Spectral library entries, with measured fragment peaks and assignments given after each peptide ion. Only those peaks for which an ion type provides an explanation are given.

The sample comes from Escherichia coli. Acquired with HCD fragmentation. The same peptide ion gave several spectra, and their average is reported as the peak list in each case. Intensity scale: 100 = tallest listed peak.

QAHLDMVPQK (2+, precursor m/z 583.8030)
84.045	11	imm Q-NH3
84.081	30	imm K-NH3
86.097	36	imm L/I
101.071	9	a(1)+
110.072	70	imm H
129.102	39	y(1)-H2O+
130.086	24	y(1)-NH3+
147.113	35	y(1)+
172.108	8	a(2)+
182.092	14	b(2)-H2O+
198.124	9	int PQ-CO
223.155	8	int HL-CO
226.118	49	int PQ
251.150	18	int HL
258.145	14	y(2)-NH3+
275.171	10	y(2)+
319.151	9	b(3)-H2O+
320.135	20	b(3)-NH3+
337.161	15	b(3)+
355.197	7	y(3)-NH3+
372.224	100	y(3)+
484.255	12	y(8)++
547.262	11	b(5)-H2O+
548.245	24	b(5)-NH3+
575.293	8	p-NH3++
678.302	13	b(6)-H2O+
679.287	21	b(6)-NH3+
696.312	14	b(6)+
717.360	13	y(6)+
777.370	15	b(7)-H2O+
778.357	16	b(7)-NH3+
795.381	17	b(7)+
830.443	10	y(7)+
Conf.: 99%